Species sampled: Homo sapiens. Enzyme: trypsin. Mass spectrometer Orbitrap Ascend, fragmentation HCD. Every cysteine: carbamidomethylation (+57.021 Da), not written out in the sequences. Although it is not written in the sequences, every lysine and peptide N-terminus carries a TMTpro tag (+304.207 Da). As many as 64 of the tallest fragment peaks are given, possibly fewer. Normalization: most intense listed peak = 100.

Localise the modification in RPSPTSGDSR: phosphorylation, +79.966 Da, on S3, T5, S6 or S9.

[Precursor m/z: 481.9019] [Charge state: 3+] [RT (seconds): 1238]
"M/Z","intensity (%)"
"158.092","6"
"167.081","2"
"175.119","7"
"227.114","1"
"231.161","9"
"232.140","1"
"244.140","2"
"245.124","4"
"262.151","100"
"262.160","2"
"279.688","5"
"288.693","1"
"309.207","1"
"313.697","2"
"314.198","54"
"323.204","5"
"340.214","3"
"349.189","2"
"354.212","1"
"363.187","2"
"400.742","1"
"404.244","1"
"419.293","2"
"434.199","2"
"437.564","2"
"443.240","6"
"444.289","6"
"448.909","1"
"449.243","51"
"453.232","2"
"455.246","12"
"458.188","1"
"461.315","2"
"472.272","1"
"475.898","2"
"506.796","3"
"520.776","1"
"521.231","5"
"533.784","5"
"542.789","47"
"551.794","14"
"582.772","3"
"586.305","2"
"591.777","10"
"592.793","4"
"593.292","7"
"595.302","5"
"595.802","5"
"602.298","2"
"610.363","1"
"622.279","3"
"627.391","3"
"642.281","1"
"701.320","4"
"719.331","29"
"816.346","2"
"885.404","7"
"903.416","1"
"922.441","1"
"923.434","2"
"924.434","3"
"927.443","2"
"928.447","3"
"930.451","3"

site: S3 | peptide: RPS(ph)PTSGDSR. A fit to b3^2+ at 363.187, y6 at 622.279 and y7 at 719.331 is obtained with S3 and not with T5. y5 at 521.231, y6 at 622.279 and y7 at 719.331: consistent with S3, not with S6. A fit to y2 at 262.151, b8^2+ at 591.777 and y7 at 719.331 is obtained with S3 and not with S9.

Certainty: 99%
Peak identities: 158.092 is y1-NH3; 175.119 is y1; 231.161 is b1^2+; 244.140 is y2-H2O; 245.124 is y2-NH3; 262.151 is y2; 279.688 is b2^2+; 314.198 is b3-H3PO4^2+; 363.187 is b3^2+; 434.199 is y4; 449.243 is p-H3PO4^3+; 453.232 is b5-H2O^2+; 458.188 is int. PTSGD; 461.315 is b1; 475.898 is p-H2O^3+; 521.231 is y5; 542.789 is b8-H3PO4^2+; 582.772 is b8-H2O^2+; 586.305 is b9-H3PO4^2+; 591.777 is b8^2+; 622.279 is y6; 627.391 is b3-H3PO4; 701.320 is y7-H2O; 719.331 is y7; 885.404 is y9-H3PO4